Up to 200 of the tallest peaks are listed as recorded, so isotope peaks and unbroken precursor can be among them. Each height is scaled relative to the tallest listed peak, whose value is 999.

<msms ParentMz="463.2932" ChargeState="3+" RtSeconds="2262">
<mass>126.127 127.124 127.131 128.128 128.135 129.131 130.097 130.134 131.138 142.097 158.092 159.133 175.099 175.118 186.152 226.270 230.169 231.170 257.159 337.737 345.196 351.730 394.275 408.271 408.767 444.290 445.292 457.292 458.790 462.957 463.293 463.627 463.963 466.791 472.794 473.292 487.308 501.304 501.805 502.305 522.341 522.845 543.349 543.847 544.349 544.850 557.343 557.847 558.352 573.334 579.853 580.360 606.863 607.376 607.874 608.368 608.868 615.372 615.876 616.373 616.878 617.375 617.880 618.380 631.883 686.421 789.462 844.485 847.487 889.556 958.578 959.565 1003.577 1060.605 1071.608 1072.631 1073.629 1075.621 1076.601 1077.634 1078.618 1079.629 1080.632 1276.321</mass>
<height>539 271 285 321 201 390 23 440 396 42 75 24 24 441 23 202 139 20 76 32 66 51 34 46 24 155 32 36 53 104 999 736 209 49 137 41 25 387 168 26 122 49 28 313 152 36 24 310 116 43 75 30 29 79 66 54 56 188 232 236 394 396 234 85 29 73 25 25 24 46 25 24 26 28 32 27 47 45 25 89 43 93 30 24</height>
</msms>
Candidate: (tmt)-DK(tmt)LEGLVR
Estimated confidence: 0.99
Also possible: -
Elemental formula: C56[13C]8H112N14[15N]2O17
Calculated monoisotopic mass: 1386.8600 Da
Precursor error: -1.6 ppm
Share of listed intensity explained: 66%
Bond coverage: 7 of 7
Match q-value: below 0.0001
From protein: D-glutamate cyclase, mitochondrial (DGLUCY, Q7Z3D6)
Position in protein: 172-179
Residues whose order the peaks leave open: none
Explained peaks: 175.118 [y1], 444.290 [y4], 573.334 [y5], 686.421 [y6], 522.341 [y7++], 345.196 [b1], 351.730 [b2++], 408.271 [b3++], 472.794 [b4++], 501.304 [b5++], 557.847 [b6++], 607.376 [b7++], 158.092 [y1-NH3], 257.159 [y2-NH3], 457.292 [precursor-H2O+++], 463.293 [precursor+++], 230.169 [intact tag], 126.127 [reporter], 127.124 [reporter], 127.131 [reporter], 128.128 [reporter], 128.135 [reporter], 129.131 [reporter], 130.134 [reporter], 131.138 [reporter], 231.170 [intact tag isotope], 445.292 [y4 isotope], 463.627 [precursor+++ isotope], 463.963 [precursor+++ 2nd isotope], 473.292 [b4++ isotope], 501.805 [b5++ isotope], 502.305 [b5++ 2nd isotope], 522.845 [y7++ isotope], 558.352 [b6++ isotope], 607.874 [b7++ isotope]

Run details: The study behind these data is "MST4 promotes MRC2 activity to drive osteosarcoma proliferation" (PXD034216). Sample species: Homo sapiens. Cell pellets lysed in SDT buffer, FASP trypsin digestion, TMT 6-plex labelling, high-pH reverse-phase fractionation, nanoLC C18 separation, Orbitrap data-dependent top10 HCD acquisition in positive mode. The sample: strain: SaOS-2; material: osteosarcoma cells; tmt mix: MST4 overexpression and empty vector control, three replicates each. Proteins were subjected to digestion with trypsin. Fragmentation was carried out by HCD, with Orbitrap Fusion as the instrument.